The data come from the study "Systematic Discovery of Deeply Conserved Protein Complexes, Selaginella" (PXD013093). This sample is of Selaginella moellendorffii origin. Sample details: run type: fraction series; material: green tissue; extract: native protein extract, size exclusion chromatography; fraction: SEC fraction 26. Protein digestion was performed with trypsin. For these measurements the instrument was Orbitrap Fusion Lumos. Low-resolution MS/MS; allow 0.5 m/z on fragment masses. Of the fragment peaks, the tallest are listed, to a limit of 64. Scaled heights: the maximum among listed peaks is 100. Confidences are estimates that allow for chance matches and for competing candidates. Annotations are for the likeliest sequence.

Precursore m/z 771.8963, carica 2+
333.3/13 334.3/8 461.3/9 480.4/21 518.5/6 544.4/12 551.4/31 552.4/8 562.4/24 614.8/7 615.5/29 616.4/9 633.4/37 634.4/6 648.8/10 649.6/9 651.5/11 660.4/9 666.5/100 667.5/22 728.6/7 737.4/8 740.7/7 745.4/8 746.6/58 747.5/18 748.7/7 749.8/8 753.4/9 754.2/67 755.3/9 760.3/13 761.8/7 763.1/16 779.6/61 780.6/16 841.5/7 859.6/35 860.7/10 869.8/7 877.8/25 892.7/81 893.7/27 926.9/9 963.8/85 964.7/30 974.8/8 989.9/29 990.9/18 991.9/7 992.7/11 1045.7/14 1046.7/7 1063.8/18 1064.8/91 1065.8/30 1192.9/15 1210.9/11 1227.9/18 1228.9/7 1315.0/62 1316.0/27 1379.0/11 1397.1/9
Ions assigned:
333.3 → y_2
461.3 → b_4-H2O
480.4 → y_3
551.4 → y_4
552.4 → y_4 M+1
633.4 → b_6-H2O
634.4 → b_6-H2O M+1
651.5 → b_6
666.5 → y_5
667.5 → y_5 M+1
746.6 → b_7-H2O
747.5 → b_7-H2O M+1
761.8 → y_6-H2O
763.1 → precursor-H2O++
779.6 → y_6
780.6 → y_6 M+1
859.6 → b_8-H2O
860.7 → b_8-H2O M+1
877.8 → b_8
892.7 → y_7
893.7 → y_7 M+1
963.8 → y_8
964.7 → y_8 M+1
974.8 → b_9-H2O
992.7 → b_9
1045.7 → b_10-H2O
1063.8 → b_10
1064.8 → y_9
1065.8 → y_9 M+1
1192.9 → b_11-H2O
1210.9 → b_11
1227.9 → y_10
1228.9 → y_10 M+1
1315.0 → y_11
1316.0 → y_11 M+1
1379.0 → b_12-H2O
Best candidate: EVSYTALLDAFWK, 99%
Mods: none
Error: +0.9 ppm
Backbone bonds with an ion: 10 of 12
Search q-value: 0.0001